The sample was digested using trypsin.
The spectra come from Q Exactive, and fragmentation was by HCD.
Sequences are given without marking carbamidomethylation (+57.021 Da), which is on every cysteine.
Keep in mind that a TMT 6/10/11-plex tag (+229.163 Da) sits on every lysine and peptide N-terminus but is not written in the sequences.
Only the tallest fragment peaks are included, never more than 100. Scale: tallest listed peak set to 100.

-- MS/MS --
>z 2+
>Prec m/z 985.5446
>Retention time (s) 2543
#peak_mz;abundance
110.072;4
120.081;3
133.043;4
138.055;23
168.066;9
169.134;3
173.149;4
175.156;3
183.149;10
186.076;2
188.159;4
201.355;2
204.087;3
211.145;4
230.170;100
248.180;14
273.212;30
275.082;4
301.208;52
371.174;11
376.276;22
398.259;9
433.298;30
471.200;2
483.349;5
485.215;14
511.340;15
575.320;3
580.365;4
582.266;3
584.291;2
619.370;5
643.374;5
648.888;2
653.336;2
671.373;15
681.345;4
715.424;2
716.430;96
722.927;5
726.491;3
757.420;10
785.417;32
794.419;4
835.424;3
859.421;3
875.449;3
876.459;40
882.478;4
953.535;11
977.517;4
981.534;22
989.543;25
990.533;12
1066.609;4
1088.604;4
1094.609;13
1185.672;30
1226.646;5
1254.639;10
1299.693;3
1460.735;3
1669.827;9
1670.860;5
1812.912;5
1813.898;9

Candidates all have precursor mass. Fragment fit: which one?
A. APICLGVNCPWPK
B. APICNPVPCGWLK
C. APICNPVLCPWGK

It is C, APICNPVLCPWGK.

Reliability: secure, 99%
Annotation:
133.043	immonium C(cam)
183.149	internal PI-CO
211.145	internal PI
230.170	whole tag
273.212	a1
275.082	internal CN
301.208	b1
371.174	internal PIC
376.276	y1
398.259	b2
433.298	y2
471.200	internal CNPV
483.349	a3
485.215	internal PICN
511.340	b3
582.266	internal PICNP
619.370	y3
643.374	a4
671.373	b4
716.430	y4
757.420	a5
785.417	b5
859.421	y5-NH3
876.459	y5
882.478	b6
981.534	b7
989.543	y6
1088.604	y7
1094.609	b8
1185.672	y8
1254.639	b9
1299.693	y9